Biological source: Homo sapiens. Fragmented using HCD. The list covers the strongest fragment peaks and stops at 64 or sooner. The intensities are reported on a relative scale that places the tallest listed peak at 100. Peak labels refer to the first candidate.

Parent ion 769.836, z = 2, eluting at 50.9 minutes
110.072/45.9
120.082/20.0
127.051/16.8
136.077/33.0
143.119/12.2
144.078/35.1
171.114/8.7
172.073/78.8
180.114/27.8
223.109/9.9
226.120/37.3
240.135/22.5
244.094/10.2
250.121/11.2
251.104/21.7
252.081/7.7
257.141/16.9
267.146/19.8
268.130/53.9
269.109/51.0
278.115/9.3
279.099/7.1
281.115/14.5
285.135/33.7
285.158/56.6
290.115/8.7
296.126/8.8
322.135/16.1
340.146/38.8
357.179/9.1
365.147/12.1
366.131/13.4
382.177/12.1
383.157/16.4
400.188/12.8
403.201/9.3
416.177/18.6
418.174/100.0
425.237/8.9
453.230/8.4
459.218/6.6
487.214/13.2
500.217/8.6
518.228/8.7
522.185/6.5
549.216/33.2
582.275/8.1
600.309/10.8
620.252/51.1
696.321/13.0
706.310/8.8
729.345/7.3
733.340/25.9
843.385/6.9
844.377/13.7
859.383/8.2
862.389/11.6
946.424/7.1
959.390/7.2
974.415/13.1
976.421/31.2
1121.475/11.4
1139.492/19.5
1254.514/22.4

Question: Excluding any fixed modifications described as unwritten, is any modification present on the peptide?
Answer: None.

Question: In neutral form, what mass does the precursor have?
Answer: Neutral mass: 1537.657 Da; formula: (m/z − 1.00728) × 2.

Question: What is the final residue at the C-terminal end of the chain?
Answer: D = aspartate.

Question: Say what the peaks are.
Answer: 110.072 (immonium H), 120.082 (immonium F), 136.077 (immonium Y), 143.119 (int(GL-CO)), 144.078 (a2), 171.114 (int(GL)), 172.073 (b2), 244.094 (int(NE)), 250.121 (int(YN-CO)), 251.104 (int(DY-CO)), 257.141 (int(HF-CO)), 267.146 (b3-H2O), 268.130 (b3-NH3), 269.109 (int(MH)), 278.115 (int(YN)), 279.099 (int(DY)), 281.115 (y2), 285.135 (int(HF)), 285.158 (b3), 340.146 (int(AMH)), 357.179 (int(NEL)), 382.177 (b4-H2O), 383.157 (b4-NH3), 400.188 (b4), 416.177 (int(MHF)), 418.174 (y3), 453.230 (int(LAMH)), 487.214 (int(AMHF)), 522.185 (int(DYNE)), 549.216 (y4), 620.252 (y5), 733.340 (y6), 844.377 (y7-H2O), 862.389 (y7), 959.390 (y8-NH3), 976.421 (y8), 1121.475 (y9-H2O), 1139.492 (y9), 1254.514 (y10)

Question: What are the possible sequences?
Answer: NGLDYNELAMHFD
Estimated probability: 99%
Alternatives: none in contention